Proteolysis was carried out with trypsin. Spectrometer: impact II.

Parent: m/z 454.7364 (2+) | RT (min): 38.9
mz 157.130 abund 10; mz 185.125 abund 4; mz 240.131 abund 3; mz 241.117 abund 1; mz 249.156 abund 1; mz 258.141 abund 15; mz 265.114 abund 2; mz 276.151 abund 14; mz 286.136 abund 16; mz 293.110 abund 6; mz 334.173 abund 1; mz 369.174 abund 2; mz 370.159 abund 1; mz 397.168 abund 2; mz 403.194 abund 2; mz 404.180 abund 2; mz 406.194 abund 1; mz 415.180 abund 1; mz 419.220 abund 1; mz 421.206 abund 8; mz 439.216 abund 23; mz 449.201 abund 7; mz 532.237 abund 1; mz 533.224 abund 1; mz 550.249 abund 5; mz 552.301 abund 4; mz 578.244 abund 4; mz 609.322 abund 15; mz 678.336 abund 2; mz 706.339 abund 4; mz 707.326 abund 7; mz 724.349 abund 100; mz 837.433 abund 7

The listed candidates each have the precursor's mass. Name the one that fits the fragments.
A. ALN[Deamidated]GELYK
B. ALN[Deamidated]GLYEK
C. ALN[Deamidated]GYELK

Candidate B. Count the b and y ions that match: 5 for A, 7 for B and 5 for C.

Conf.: 0.99
Fragment assignments: 276.151 [y2], 439.216 [y3], 552.301 [y4], 609.322 [y5], 724.349 [y6], 837.433 [y7], 419.220 [y7^2], 258.141 [y2-18], 421.206 [y3-18], 706.339 [y6-18], 707.326 [y6-17], 286.136 [internal LN[Deamidated]G], 293.110 [internal YE], 334.173 [internal GLY], 406.194 [internal LYE], 449.201 [internal N[Deamidated]GLY]